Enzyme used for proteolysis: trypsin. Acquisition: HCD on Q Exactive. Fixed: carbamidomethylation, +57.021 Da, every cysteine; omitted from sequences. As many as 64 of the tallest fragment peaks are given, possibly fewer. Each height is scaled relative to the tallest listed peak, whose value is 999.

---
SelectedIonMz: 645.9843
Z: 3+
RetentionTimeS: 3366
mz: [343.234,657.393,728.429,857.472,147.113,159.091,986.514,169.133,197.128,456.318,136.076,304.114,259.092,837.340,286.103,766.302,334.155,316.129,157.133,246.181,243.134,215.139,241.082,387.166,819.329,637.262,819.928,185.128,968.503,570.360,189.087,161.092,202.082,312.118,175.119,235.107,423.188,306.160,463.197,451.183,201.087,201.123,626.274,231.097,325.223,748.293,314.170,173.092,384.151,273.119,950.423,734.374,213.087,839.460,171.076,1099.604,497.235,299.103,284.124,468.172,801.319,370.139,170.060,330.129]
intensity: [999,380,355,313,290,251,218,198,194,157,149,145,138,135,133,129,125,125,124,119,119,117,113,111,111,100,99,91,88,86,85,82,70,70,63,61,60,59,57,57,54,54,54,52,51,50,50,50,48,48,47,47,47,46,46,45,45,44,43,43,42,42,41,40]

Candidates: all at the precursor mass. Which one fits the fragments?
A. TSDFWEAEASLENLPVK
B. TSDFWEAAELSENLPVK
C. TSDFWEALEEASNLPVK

Candidate C, TSDFWEALEEASNLPVK.

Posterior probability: 0.99
Fragment matches:
y_1: 147.113
y_2: 246.181
y_3: 343.234
y_4: 456.318
y_5: 570.360
y_6: 657.393
y_7: 728.429
y_8: 857.472
y_9: 986.514
y_10: 1099.604
b_2: 189.087
b_3: 304.114
b_4: 451.183
b_5: 637.262
b_6: 766.302
b_7: 837.340
b_8: 950.423
y_3-H2O: 325.223
y_8-H2O: 839.460
y_9-H2O: 968.503
y_13-H2O(2+): 734.374
b_2-H2O: 171.076
b_3-H2O: 286.103
b_6-H2O: 748.293
b_7-H2O: 819.329
a_2: 161.092
a_4: 423.188
AL-CO internal: 157.133
PV-CO internal: 169.133
EA-CO internal: 173.092
AL internal: 185.128
PV internal: 197.128
EA internal: 201.087
SN internal: 202.082
LE-CO internal: 215.139
EE-CO internal: 231.097
EE-H2O internal: 241.082
LE internal: 243.134
EE internal: 259.092
ASN internal: 273.119
FW-CO internal: 306.160
EEA-H2O internal: 312.118
EAL internal: 314.170
WE internal: 316.129
EEA internal: 330.129
FW internal: 334.155
WEA internal: 387.166
FWE internal: 463.197
imm(W): 159.091